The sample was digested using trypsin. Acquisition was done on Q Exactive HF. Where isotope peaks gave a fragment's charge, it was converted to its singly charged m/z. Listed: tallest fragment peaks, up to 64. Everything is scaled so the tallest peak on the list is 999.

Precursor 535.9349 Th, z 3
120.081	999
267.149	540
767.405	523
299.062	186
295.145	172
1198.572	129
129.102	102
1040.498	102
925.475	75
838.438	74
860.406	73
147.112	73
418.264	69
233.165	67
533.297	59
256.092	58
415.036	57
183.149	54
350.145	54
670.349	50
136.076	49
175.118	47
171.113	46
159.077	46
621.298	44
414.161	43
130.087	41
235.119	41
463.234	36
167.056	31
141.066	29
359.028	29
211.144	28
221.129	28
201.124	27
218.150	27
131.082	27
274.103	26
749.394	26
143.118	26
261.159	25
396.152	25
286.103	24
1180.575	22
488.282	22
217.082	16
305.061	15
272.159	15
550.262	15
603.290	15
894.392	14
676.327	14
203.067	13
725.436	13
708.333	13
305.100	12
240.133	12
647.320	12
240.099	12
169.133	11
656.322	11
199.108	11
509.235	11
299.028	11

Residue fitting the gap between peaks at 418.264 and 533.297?
The step is 115.033; aspartate (D) has residue mass 115.027 and matches it.

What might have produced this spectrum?
FFLGTDSAPHDISAK
Match confidence: 99%

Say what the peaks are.
mz,ion
120.081,imm(F)
129.102,y1-H2O
130.087,y1-NH3
131.082,int(GT-CO)
141.066,int(GT-H2O)
143.118,int(LG-CO)
147.112,y1
159.077,int(GT)
171.113,int(LG)
201.124,y2-NH3
203.067,int(DS)
217.082,int(TD)
218.150,y2
233.165,int(FL-CO)
235.119,int(PH)
256.092,int(GTD-H2O)
261.159,int(FL)
267.149,y5++
272.159,int(LGT)
274.103,int(GTD)
295.145,b2
350.145,int(PHD)
418.264,y4
463.234,y9++
533.297,y5
550.262,int(PHDIS)
621.298,int(PHDISA)
647.320,y13-H2O++
656.322,y13++
670.349,y6
749.394,y7-H2O
767.405,y7
838.438,y8
925.475,y9
1040.498,y10
1180.575,y12-H2O
1198.572,y12

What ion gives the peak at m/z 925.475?
The peak at m/z 925.475 comes from y9, that is, the last 9 residues (SAPHDISAK), charge 1+.

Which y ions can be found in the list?
y1, y2, y4, y5, y6, y7, y8, y9, y10, y12 and y13.

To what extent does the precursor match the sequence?
A theoretical m/z of 535.9351 puts the error at -0.4 ppm.

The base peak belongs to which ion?
m/z 120.081 = imm(F); the immonium ion of phenylalanine.